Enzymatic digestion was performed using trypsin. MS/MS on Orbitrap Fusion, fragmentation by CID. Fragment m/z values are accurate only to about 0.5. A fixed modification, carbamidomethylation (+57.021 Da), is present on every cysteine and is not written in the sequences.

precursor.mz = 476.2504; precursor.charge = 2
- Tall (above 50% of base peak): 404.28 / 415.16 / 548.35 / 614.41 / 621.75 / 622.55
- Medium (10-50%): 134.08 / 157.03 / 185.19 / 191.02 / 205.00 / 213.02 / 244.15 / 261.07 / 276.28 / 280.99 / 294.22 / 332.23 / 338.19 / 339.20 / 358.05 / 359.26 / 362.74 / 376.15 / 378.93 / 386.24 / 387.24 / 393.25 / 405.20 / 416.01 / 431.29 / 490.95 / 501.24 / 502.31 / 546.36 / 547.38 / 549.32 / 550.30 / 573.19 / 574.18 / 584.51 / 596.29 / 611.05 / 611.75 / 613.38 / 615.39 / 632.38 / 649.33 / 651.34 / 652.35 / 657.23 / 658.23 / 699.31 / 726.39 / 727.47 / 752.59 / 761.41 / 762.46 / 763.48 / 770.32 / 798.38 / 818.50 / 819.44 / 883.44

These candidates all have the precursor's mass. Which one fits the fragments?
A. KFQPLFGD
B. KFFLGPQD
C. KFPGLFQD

Select A (KFQPLFGD).

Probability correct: 0.99
Peak assignments: 134.08 y1, 191.02 y2, 338.19 y3, 548.35 y5, 276.28 b2, 404.28 b3, 501.24 b4, 614.41 b5, 761.41 b6, 818.50 b7, 386.24 b3-H2O, 596.29 b5-H2O, 405.20 b3 13C